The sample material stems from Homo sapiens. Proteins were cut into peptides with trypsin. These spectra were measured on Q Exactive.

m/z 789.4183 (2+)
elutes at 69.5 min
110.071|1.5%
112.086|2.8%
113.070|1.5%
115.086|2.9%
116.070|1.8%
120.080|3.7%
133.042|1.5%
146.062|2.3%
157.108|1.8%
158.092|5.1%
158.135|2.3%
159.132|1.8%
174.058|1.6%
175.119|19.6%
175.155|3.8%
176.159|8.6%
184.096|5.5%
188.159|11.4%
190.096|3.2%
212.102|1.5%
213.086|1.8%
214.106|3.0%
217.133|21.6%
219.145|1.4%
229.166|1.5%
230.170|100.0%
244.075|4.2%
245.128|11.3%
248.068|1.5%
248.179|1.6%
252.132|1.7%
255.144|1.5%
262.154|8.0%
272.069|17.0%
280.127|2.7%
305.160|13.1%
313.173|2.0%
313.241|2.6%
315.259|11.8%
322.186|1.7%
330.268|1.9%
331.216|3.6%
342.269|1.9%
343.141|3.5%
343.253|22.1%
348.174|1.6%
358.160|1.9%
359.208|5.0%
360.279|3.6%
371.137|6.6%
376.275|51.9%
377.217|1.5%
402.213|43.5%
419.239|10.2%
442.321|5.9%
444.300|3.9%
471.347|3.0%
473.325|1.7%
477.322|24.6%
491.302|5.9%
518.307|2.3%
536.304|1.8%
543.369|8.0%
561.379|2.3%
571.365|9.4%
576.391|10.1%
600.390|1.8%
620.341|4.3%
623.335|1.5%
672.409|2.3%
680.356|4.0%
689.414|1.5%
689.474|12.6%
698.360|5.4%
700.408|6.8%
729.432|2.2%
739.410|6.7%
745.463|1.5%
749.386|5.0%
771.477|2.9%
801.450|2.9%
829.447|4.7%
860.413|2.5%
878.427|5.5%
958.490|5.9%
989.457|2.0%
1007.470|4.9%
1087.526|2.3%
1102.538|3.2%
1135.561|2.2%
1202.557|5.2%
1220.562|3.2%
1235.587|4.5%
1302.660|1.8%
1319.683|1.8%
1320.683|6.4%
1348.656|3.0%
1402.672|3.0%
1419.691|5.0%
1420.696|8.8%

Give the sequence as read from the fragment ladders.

Since the precursor at m/z 789.4183 has charge 2+, its neutral mass is 1576.822 Da.

Reading from the C-terminal end, the y series starts at water plus a proton (19.018):
y1 376.275: +357.257 = K(+229.16)
y2 491.302: +115.027 = D
y3 620.341: +129.039 = E
y4 749.386: +129.045 = E
y5 878.427: +129.041 = E
y6 1007.470: +129.043 = E
y ion 1235.587: +228.117 = a mass that would fit D + L/I, or E + V
What is left from the last y ion to MH+: 342.24 = L/I with the terminal +229.16

The b ladder begins at 1.007 (a proton) and is read from the N-terminus:
b1 343.253: +342.246 = L/I with the terminal +229.16
b ion 571.365: +228.112 = a mass that would fit D + L/I, or E + V, or M + P
b ion 700.408: +129.043 = E
b ion 829.447: +129.039 = E
b ion 958.490: +129.043 = E
b ion 1087.526: +129.036 = E
b ion 1202.557: +115.031 = D
MH+ minus water minus the last b ion: 357.26 = K(+229.16)

Reading, N- to C-terminus: [+229.1629]-L{228.112}EEEEDK[+229.1629] (unresolved stretches are given as masses). Each L may be isoleucine.

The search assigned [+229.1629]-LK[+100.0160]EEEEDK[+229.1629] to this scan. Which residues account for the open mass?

- K[+100.0160]: calculated 228.111, observed 228.112
Its calculated mass is 1576.824 Da, and the precursor gives 1576.822.

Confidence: 90%
Explained peaks:
- 376.275: y1
- 491.302: y2
- 620.341: y3
- 749.386: y4
- 878.427: y5
- 1007.470: y6
- 1235.587: y7
- 343.253: b1
- 571.365: b2
- 700.408: b3
- 829.447: b4
- 958.490: b5
- 1087.526: b6
- 1202.557: b7
- 860.413: y5-H2O
- 989.457: y6-H2O
- 315.259: a1
- 543.369: a2
- 672.409: a3
- 801.450: a4
- 230.170: whole tag